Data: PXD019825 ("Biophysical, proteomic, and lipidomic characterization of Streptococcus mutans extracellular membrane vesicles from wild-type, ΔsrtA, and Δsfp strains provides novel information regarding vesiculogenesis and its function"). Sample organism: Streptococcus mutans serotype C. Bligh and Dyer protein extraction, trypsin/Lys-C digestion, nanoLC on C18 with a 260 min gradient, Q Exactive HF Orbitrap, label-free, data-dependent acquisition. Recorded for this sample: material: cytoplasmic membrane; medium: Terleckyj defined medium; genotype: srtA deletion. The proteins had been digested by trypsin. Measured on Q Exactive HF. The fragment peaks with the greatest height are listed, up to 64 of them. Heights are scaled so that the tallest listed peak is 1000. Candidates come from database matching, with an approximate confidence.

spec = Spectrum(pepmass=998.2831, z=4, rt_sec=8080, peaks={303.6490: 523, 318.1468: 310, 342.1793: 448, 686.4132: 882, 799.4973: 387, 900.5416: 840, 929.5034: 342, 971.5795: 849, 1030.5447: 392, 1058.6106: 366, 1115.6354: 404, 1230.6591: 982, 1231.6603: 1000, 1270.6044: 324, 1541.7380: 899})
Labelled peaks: 686.4132 (y7); 799.4973 (y8); 900.5416 (y9); 971.5795 (y10); 1058.6106 (y11); 1115.6354 (y12)
Peptide matches: {"FTSLLNDYLPVPDVKDYIVTPAVAENGSATLGNLALAK": 0.60}
Observed mass: 3989.103 Da